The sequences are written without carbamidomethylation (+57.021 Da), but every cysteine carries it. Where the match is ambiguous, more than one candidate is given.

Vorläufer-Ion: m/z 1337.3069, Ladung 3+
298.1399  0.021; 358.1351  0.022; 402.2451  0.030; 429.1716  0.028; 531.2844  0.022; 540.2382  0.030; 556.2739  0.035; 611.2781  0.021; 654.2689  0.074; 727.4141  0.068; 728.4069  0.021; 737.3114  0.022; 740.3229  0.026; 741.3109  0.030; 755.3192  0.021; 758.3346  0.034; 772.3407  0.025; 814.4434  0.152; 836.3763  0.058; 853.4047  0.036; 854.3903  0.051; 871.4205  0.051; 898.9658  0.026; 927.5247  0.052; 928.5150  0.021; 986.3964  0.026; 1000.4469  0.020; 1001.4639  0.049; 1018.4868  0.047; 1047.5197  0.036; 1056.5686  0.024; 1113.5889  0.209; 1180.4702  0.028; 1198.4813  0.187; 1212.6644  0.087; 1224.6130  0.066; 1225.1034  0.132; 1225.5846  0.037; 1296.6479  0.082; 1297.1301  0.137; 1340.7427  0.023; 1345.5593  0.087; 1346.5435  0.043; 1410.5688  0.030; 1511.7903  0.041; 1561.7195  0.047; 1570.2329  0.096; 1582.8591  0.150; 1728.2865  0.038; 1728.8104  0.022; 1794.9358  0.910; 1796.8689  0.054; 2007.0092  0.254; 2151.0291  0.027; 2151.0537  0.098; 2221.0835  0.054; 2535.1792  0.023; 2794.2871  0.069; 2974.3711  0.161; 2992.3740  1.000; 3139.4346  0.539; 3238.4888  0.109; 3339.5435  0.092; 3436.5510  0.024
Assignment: IEANQDTVFPTSDGSPEAGSPDPDAGNKVGEISPVEQVR
Assignment confidence: almost certain, 99%
PTMs: none
Formula: C169H265N47O66
Calculated monoisotopic mass: 4008.8825 Da
Error: +4.1 ppm
Bonds covered: 23 of 38
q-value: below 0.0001
Residues the ladder does not order: I1-Q5, P10-T11, S12-D13, G14-S15, P16-A18, P21-D22, P23-D24, G26-N27, P34-V35, Q37-R39
Peak identities: 402.2451 y3 | 531.2844 y4 | 727.4141 y6 | 814.4434 y7 | 927.5247 y8 | 1056.5686 y9 | 1113.5889 y10 | 1212.6644 y11 | 1340.7427 y12 | 1511.7903 y14 | 1582.8591 y15 | 1794.9358 y17 | 2007.0092 y19 | 1047.5197 y20²⁺ | 2151.0537 y21 | 1224.6130 y24²⁺ | 1296.6479 y26²⁺ | 2794.2871 y28 | 2992.3740 y30 | 3139.4346 y31 | 1570.2329 y31²⁺ | 3238.4888 y32 | 3339.5435 y33 | 556.2739 b5 | 772.3407 b7 | 871.4205 b8 | 1018.4868 b9 | 2974.3711 y30-H2O | 1561.7195 y31-NH3²⁺ | 3436.5510 y34-H2O | 654.2689 b6-NH3 | 755.3192 b7-NH3 | 853.4047 b8-H2O | 854.3903 b8-NH3 | 1001.4639 b9-NH3 | 298.1399 int PEA | 358.1351 int NQD | 429.1716 int ANQD

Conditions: Sample species: Sordaria macrospora. Sample conditions: strain: R19027 (wild type); genotype: wild type; genome: PRJNA391581; material: mycelium; time: 7 days; medium: BMM liquid medium; method: trypsin digestion, pH 8. Digestion protease: trypsin.